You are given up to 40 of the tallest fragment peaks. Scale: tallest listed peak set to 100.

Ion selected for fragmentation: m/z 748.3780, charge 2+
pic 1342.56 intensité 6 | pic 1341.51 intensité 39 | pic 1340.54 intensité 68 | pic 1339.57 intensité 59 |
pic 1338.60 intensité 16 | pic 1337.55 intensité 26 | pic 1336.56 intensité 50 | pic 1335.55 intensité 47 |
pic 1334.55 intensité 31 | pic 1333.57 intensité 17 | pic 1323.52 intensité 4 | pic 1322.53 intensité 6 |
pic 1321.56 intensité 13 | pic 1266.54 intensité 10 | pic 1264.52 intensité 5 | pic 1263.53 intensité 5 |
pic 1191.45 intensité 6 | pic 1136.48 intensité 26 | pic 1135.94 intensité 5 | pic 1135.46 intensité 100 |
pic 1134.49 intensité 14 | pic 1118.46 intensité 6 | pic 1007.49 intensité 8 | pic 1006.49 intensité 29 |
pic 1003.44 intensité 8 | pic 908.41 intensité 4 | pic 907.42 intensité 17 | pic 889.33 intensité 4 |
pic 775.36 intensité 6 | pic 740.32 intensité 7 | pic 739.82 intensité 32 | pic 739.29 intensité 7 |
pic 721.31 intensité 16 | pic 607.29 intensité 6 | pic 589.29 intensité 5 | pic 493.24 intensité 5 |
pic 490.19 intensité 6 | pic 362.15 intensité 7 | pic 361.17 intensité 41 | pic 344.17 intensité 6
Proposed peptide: (+304.21)-GMNNWVEWR (99%)
Mods: a TMTpro tag on the N-terminus
Chemical formula: C61[13C]7H99N17[15N]2O17S
Calculated monoisotopic mass: 1494.7363 Da
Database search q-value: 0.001
Protein match: Glycosyl hydrolases family 22 (GH22) domain-containing protein (EGK_08423, A0A8J8XDR6)
Position in protein: 122-130
Protein's organism: Macaca mulatta
Peak assignments:
- 344.17: y2-NH3
- 361.17: y2
- 490.19: y3
- 493.24: b2
- 607.29: b3
- 721.31: b4
- 739.82: parent-H2O 2+
- 775.36: y5
- 907.42: b5
- 908.41: b5 isotope
- 1003.44: y7
- 1006.49: b6
- 1007.49: b6 isotope
- 1118.46: b7-NH3
- 1134.49: y8
- 1135.46: b7
- 1321.56: b8
- 1322.53: b8 isotope

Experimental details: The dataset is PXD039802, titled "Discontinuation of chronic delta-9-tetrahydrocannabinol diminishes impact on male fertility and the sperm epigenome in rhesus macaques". This one is from Macaca mulatta. enzyme=trypsin. Instrument = Orbitrap Fusion. Fragment tolerance: 0.5 m/z.